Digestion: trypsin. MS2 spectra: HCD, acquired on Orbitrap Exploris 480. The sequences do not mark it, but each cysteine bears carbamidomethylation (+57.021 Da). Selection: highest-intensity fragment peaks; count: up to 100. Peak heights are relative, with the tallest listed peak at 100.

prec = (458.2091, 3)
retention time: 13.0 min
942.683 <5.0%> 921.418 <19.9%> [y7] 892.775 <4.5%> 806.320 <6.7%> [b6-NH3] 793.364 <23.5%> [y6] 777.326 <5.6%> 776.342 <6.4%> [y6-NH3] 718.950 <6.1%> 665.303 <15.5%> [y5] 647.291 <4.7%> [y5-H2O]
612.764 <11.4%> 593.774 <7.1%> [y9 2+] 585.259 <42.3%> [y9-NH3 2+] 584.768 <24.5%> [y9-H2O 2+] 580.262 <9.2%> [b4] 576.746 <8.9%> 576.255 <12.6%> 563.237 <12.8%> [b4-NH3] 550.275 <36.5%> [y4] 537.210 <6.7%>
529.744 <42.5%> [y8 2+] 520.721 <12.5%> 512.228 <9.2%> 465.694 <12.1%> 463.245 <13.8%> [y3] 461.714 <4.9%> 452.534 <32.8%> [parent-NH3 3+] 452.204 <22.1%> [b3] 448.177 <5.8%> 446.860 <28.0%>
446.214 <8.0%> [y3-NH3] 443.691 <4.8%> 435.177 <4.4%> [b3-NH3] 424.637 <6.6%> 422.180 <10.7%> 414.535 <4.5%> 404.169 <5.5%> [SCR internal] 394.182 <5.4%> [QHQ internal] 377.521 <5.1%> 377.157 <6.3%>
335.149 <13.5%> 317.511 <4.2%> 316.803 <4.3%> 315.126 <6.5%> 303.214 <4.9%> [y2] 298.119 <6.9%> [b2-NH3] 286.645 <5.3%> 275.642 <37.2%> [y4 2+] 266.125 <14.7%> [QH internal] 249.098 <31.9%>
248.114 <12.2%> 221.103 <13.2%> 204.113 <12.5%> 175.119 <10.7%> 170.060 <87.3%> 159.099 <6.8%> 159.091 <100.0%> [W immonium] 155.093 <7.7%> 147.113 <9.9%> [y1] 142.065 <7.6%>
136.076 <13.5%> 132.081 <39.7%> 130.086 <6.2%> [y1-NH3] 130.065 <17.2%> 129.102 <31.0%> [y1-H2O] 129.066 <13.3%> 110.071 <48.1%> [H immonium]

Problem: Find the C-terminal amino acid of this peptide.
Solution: Lysine, symbol K.

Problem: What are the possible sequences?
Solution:
1. WQHQQDSCRK 99%